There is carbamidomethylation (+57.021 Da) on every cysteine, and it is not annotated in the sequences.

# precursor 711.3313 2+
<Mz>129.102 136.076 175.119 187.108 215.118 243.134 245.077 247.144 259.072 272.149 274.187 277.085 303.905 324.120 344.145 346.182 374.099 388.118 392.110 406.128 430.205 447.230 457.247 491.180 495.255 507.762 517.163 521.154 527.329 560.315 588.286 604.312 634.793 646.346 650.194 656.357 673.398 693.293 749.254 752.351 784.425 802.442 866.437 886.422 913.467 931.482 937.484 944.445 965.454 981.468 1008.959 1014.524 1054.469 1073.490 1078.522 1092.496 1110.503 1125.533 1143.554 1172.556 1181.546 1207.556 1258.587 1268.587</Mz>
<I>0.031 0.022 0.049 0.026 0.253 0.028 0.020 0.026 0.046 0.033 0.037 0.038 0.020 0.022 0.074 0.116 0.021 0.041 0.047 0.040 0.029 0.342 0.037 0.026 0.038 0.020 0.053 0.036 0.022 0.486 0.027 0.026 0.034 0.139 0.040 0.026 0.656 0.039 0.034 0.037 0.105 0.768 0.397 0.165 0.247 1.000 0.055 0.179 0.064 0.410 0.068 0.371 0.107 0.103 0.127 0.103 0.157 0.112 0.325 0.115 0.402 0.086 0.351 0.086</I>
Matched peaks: 175.119 y(1) +R | 346.182 y(3) +GN | 447.230 y(4) +T | 560.315 y(5) +L | 673.398 y(6) +L | 802.442 y(7) +E | 931.482 y(8) +E | 1078.522 y(9) +M(ox) | 1207.556 y(10) +E | 344.145 b(3) +VDE | 491.180 b(4) +M(ox) | 430.205 y(4)-NH3 | 784.425 y(7)-H2O | 913.467 y(8)-H2O | 1014.524 y(9)-CH4SO | 1258.587 y(11)-CH4SO | 187.108 a(2) | 243.134 int(EL) | 245.077 int(DE) | 277.085 int(EM(ox)) | 374.099 int(DEM(ox)-H2O) | 388.118 int(EM(ox)E-H2O) | 392.110 int(DEM(ox)) | 406.128 int(EM(ox)E) | 521.154 int(DEM(ox)E)
Candidates:
  VDEM(ox)EELLTGNR (99%)
PTMs: oxidation on M4
Elemental formula: C57H96N16O24S
Calculated monoisotopic mass: 1420.6504 Da
Bond coverage: 9 of 11
Neutral mass: 1420.648 Da
Stretches of unproven order: V1-D2, G10-N11

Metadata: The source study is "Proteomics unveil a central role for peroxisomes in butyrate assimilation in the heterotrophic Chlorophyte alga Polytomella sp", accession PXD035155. Species sampled: Polytomella sp. SAG 198.80. The sample: strain: SAG 198.80; material: cells; medium: HAP medium with acetate (1 gC/L); time: exponential growth phase. Protein digestion was performed with trypsin. These spectra were measured on Q Exactive HF.